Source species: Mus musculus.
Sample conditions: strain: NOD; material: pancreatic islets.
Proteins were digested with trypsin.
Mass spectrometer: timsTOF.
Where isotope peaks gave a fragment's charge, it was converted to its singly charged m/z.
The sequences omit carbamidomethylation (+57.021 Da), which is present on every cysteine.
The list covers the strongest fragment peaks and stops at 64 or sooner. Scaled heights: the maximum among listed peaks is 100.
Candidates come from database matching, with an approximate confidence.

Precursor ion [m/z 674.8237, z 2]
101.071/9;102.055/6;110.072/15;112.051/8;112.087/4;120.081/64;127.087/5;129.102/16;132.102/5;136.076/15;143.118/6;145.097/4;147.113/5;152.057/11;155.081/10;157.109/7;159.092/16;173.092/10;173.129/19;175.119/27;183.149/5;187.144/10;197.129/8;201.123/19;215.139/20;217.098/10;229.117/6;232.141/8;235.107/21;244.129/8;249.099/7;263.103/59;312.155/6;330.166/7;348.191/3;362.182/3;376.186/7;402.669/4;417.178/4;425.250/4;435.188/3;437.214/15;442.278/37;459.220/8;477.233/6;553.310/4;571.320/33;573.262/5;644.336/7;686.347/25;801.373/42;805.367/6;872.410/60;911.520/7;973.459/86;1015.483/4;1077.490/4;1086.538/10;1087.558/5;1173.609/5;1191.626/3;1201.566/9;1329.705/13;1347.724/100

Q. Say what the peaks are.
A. Imm-E at 102.055 | Imm-R-NH3 at 112.087 | Imm-F at 120.081 | internal-TA-CO at 145.097 | internal-TA-H2O at 155.081 | y1-H2O+ at 157.109 | internal-TA at 173.092 | y1+ at 175.119 | internal-IT-CO at 187.144 | internal-IT-H2O at 197.129 | internal-DI-CO at 201.123 | internal-IT at 215.139 | internal-DI at 229.117 | y2+ at 232.141 | a2+ at 235.107 | b2+ at 263.103 | internal-DIT-H2O at 312.155 | internal-DIT at 330.166 | a3+ at 348.191 | b3+ at 376.186 | y4-NH3+ at 425.250 | y4+ at 442.278 | b4-H2O+ at 459.220 | b4+ at 477.233 | y5-H2O+ at 553.310 | y5+ at 571.320 | y6+ at 686.347 | y7+ at 801.373 | y8+ at 872.410 | y9+ at 973.459 | y10+ at 1086.538 | y11+ at 1201.566

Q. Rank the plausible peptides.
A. FDITADDEPLGR (prob. 99%)

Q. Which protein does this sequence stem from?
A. Peptidyl-prolyl cis-trans isomerase A (Ppia, P17742), residues 8 to 19.

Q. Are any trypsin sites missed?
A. No missed sites.

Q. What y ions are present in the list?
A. y1, y2, y4, y5, y6, y7, y8, y9, y10 and y11.